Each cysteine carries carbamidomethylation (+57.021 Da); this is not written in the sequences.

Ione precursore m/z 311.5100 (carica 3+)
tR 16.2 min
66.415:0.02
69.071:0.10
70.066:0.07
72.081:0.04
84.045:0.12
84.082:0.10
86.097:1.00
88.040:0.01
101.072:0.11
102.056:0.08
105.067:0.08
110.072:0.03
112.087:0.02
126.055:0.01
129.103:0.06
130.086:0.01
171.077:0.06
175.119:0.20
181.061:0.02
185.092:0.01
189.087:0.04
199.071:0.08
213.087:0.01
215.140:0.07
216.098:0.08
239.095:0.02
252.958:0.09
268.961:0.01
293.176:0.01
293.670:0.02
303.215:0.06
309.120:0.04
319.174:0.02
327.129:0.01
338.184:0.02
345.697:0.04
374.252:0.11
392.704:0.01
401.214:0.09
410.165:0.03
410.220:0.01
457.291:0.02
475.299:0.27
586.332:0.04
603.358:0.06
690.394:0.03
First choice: IESQTAKR (prob. 0.99)
Mass error: -0.6 ppm
Share of listed intensity explained: 74%
Bond coverage: 7 of 7
Taxon: Mus musculus
Residues whose order the peaks leave open: none
Fragment annotation: 175.119: y1, 303.215: y2, 374.252: y3, 475.299: y4, 603.358: y5, 690.394: y6, 345.697: y6²⁺, 410.220: y7²⁺, 457.291: y4-H2O, 586.332: y5-NH3, 293.176: y5-H2O²⁺, 293.670: y5-NH3²⁺, 401.214: y7-H2O²⁺, 215.140: a2, 216.098: SQ internal, 84.045: imm. E-H2O, 84.082: imm. K-NH3, 86.097: imm. L/I, 101.072: imm. Q, 102.056: imm. E, 112.087: imm. R-NH3

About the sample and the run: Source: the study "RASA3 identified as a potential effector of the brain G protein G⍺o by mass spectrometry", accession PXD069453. Species: Mus musculus. Recorded for this sample: material: whole brain lysate immunoprecipitate; treatment: anti-Gαo IP, GDP; dose: 100 µM nucleotide; extract: gel plug in-gel tryptic digest. Enzyme: trypsin. Acquisition instrument: Q Exactive Plus.